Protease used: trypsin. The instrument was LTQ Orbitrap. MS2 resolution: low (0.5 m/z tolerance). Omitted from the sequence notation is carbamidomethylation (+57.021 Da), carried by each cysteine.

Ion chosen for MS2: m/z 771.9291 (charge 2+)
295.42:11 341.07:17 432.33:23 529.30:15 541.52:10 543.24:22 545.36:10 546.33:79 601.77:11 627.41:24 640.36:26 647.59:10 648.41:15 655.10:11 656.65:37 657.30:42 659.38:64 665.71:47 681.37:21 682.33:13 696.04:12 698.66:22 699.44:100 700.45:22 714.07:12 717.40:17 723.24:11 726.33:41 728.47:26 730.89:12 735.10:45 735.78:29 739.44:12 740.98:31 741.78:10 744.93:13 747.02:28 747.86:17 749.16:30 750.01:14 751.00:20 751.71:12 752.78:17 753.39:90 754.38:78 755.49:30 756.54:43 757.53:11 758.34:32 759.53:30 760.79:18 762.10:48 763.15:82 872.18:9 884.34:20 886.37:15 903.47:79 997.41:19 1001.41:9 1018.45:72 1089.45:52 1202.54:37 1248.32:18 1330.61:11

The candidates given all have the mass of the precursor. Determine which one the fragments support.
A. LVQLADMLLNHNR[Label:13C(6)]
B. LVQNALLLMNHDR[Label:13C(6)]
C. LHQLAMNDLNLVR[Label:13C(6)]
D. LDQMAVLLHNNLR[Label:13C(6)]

A (LVQLADMLLNHNR[Label:13C(6)]). The number of matched b and y ions is 18 for A, 7 for B, 2 for C and 3 for D.

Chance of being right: 99%
Fragment assignments:
ion	m/z
b3	341.07
y3	432.33
y4-NH3	529.30
y9++	545.36
y4	546.33
y10++	601.77
b6	640.36
y5	659.38
y11++	665.71
b7-H2O	753.39
parent-H2O++	763.15
b8	884.34
y7-NH3	886.37
y7	903.47
b9	997.41
y8-NH3	1001.41
y8	1018.45
y9	1089.45
y10	1202.54
y11	1330.61